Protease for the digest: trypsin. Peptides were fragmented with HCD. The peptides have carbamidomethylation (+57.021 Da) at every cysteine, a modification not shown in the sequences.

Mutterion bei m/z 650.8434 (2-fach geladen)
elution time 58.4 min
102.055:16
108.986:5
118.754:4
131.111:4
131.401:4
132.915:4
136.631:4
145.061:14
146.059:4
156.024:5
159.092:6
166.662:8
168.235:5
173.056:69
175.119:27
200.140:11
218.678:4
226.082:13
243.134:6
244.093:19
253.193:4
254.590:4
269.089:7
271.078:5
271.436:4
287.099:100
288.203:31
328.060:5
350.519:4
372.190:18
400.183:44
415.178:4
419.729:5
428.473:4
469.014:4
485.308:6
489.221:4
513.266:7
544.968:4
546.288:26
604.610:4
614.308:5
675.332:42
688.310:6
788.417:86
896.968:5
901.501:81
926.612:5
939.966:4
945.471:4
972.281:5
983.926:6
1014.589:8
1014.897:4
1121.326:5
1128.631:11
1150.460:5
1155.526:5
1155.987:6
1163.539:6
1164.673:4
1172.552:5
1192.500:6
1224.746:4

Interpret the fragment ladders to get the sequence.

Taking the precursor at m/z 650.8434 with its charge of 2+, we get a neutral mass of 1299.672 Da.

Reading the y ions from the C-terminus, with water plus a proton (19.018) as the start:
y1 175.119: +156.101 = R
y2 288.203: +113.084 = L/I
y4 546.288: +258.085 = perhaps E + E
y5 675.332: +129.044 = E
y6 788.417: +113.085 = L/I
y7 901.501: +113.084 = L/I
y8 1014.589: +113.088 = L/I
y9 1128.631: +114.042 = N
Whole peptide (MH+) minus the last y ion: 172.05 = possibly D + G

b series (read from the N-terminus; start 1.007, a proton):
b? 173.056: +172.049 = possibly D + G
b? 287.099: +114.043 = N
b? 400.183: +113.084 = L/I
b? 513.266: +113.083 = L/I

These singly charged ions give only part of the sequence: [gap 172.049]NLLLE[gap 258.085]LR. L is written for L/I.

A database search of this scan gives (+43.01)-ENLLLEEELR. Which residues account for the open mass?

- (+43.01)-E: calculated 172.048, observed 172.049
- EE: calculated 258.085, observed 258.085
Total: 1299.667 Da calculated, 1299.672 Da from the precursor.

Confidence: 0.99
Ions assigned: {"Imm-E": 102.055, "a1": 145.061, "b1": 173.056, "y1": 175.119, "internal LE": 243.134, "b2-H2O": 269.089, "b2": 287.099, "y2": 288.203, "a3": 372.190, "b3": 400.183, "b4": 513.266, "y4": 546.288, "y5": 675.332, "y6": 788.417, "y7": 901.501, "y8": 1014.589, "y9": 1128.631}